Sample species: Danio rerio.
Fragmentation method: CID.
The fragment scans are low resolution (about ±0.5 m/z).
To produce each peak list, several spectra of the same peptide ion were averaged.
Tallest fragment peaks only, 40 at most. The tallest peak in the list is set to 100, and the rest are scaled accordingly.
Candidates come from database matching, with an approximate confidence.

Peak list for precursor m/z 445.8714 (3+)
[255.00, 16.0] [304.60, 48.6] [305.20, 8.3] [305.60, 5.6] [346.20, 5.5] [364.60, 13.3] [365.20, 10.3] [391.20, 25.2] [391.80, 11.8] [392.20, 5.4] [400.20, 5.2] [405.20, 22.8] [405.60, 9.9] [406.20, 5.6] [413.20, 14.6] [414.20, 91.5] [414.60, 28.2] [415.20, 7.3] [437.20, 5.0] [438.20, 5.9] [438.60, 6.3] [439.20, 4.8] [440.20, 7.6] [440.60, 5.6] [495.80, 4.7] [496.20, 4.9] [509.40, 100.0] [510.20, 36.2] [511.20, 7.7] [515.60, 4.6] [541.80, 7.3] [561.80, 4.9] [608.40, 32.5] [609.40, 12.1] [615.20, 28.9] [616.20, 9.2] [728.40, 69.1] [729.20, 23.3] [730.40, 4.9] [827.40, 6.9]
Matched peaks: 346.20 -> y3 | 509.40 -> y4 | 608.40 -> y5 | 304.60 -> y5²⁺ | 728.40 -> b6 | 364.60 -> b6²⁺ | 827.40 -> b7 | 414.20 -> b7²⁺ | 495.80 -> b8²⁺ | 405.20 -> b7-H2O²⁺ | 510.20 -> y4+i | 609.40 -> y5+i
Interpretation: E(pyro)C(cam)AEQQVYQAK (confidence 0.90)
Mods: cyclisation to pyroglutamate on E1 and carbamidomethylation on C2; Molecular formula: C56H86N16O20S; Residues whose order the peaks leave open: E1-Q6, Q9-K11